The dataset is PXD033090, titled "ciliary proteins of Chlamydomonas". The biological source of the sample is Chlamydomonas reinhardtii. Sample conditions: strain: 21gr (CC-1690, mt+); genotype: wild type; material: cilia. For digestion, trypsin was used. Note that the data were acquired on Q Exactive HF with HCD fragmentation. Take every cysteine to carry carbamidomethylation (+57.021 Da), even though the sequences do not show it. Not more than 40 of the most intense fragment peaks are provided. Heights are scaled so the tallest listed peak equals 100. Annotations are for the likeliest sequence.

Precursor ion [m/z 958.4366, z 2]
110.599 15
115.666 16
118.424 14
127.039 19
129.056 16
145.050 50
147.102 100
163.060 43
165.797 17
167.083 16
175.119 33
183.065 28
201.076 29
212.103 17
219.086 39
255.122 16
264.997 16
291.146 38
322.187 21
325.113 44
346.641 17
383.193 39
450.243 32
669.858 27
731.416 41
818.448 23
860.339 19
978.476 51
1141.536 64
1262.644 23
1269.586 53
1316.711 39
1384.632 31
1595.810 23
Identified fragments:
* 1141.536 = y9
* 1269.586 = y11
* 978.476 = y8
* 731.416 = y6
* 175.119 = y1
* 450.243 = y3
* 1384.632 = y12
* 818.448 = y7
* 322.187 = y2
* 212.103 = b3-H2O
Possible peptides:
#1 GTATSNDGAYCSPALQFR [almost certain]
Mods: only the fixed ones
Formula: C80H122N24O29S
Calculated monoisotopic mass: 1914.8530 Da
Precursor mass error: +2.9 ppm
Intensity explained: 34%
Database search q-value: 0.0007
Protein's organism: Chlamydomonas reinhardtii
Precursor neutral mass: 1914.859 Da